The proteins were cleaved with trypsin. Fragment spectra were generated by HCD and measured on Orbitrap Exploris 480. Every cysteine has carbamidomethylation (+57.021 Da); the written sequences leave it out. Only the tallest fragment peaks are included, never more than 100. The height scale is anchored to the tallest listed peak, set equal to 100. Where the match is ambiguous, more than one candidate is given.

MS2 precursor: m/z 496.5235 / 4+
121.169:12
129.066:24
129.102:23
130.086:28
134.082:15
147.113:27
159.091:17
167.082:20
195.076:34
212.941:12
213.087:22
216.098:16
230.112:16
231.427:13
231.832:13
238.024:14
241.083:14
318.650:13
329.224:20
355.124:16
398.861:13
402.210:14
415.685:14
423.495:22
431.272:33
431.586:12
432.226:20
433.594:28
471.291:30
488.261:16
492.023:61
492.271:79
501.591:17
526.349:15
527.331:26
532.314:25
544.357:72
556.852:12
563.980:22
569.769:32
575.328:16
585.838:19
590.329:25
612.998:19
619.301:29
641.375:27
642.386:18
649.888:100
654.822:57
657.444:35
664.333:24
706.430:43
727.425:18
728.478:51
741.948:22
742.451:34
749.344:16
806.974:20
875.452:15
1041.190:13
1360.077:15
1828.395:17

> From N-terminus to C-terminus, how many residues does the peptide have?
A total of 16 residues.

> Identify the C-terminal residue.
It is lysine (K).

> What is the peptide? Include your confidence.
QENEALWREVAILRQK
Posterior probability: 99%
Alternatives: -

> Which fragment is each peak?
{"129.102": "y1-H2O", "130.086": "y1-NH3", "147.113": "y1", "159.091": "imm(W)", "230.112": "a2", "241.083": "b2-NH3", "329.224": "y5++", "355.124": "b3-NH3", "431.272": "y3", "433.594": "y10+++", "471.291": "y11+++", "492.023": "prec-H2O++++", "492.271": "prec-NH3++++", "526.349": "y4-H2O", "527.331": "y4-NH3", "544.357": "y4", "556.852": "y9++", "569.769": "b9-H2O++", "612.998": "b15+++", "619.301": "b10-H2O++", "641.375": "y10-NH3++", "649.888": "y10++", "654.822": "b11-H2O++", "657.444": "y5", "706.430": "y11++", "728.478": "y6", "741.948": "y12++", "742.451": "y12++ isotope"}

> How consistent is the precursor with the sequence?
Referenced to the computed m/z of 496.5247, the error is -2.4 ppm.

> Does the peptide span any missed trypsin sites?
The chain stayed uncut after R8 and R14, which makes 2.

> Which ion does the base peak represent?
At m/z 649.888: y10++, corresponding to the last 10 residues (WREVAILRQK), charge 2+.

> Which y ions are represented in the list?
y1, y3, y4, y5, y6, y9, y10, y11 and y12.